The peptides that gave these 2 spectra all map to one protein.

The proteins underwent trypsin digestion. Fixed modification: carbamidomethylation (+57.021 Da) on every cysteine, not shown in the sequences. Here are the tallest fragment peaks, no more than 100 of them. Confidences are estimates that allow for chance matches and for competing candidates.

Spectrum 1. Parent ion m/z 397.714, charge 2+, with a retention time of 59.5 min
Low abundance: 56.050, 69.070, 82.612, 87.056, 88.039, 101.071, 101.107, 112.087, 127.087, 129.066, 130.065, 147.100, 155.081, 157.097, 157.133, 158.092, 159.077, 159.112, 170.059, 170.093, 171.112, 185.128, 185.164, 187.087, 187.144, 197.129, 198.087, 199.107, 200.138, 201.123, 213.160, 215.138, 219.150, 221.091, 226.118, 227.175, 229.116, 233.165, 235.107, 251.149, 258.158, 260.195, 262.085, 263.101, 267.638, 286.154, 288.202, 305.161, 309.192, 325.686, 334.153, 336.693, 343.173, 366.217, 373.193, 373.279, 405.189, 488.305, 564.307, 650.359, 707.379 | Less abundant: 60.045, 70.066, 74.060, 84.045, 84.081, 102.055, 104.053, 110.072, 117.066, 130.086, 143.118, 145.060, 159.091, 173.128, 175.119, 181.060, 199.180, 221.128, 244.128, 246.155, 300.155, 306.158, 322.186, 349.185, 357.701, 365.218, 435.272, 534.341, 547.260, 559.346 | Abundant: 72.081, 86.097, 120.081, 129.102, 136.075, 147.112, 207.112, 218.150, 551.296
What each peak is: {"147.112": "y1", "218.150": "y2", "365.218": "y3", "551.296": "y4", "650.359": "y5", "325.686": "y5++", "707.379": "y6", "145.060": "b2", "244.128": "b3", "129.102": "y1-H2O", "130.086": "y1-NH3", "200.138": "y2-H2O", "201.123": "y2-NH3", "267.638": "y4-NH3++", "226.118": "b3-H2O", "60.045": "a1", "117.066": "a2", "343.173": "GVW internal", "405.189": "WFA internal", "72.081": "imm(V)", "84.081": "imm(K-NH3)", "101.107": "imm(K)", "120.081": "imm(F)", "159.091": "imm(W)"}
Top candidate: SGVWFAK
Certainty: 0.99

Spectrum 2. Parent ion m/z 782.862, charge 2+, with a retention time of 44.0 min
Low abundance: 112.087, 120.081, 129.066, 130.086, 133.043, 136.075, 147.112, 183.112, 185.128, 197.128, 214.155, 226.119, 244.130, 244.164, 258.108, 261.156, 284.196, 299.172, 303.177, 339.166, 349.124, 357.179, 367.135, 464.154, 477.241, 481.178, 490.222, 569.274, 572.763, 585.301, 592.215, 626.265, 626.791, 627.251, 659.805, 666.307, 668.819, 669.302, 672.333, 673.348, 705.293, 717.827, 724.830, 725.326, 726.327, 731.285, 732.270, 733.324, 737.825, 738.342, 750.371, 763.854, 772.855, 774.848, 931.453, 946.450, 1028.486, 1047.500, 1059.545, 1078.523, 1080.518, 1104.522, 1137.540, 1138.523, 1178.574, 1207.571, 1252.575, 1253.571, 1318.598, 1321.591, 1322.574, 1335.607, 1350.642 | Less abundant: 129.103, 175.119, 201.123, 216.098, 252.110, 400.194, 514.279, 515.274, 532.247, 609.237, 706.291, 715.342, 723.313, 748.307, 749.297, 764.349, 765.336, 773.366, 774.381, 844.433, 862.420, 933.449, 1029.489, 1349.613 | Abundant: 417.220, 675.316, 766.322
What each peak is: {"175.119": "y1", "477.241": "y4", "715.342": "y6", "862.420": "y7", "933.449": "y8", "1080.518": "y9", "1137.540": "y10", "569.274": "y10++", "1252.575": "y11", "626.791": "y11++", "1349.613": "y12", "675.316": "y12++", "216.098": "b2", "532.247": "y9-NH3++", "666.307": "y12-H2O++", "112.087": "imm(R-NH3)", "120.081": "imm(F)", "1253.571": "y11 isotope"}
Top candidate: TNPDGFAFTHSTNR
Certainty: 0.99

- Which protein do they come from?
  Carboxypeptidase A1 (CPA1, P15085, Homo sapiens).

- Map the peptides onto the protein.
  SGVWFAK (188-194), TNPDGFAFTHSTNR (221-234).

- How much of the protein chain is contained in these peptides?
  Of 419 residues, they cover 21 (5%).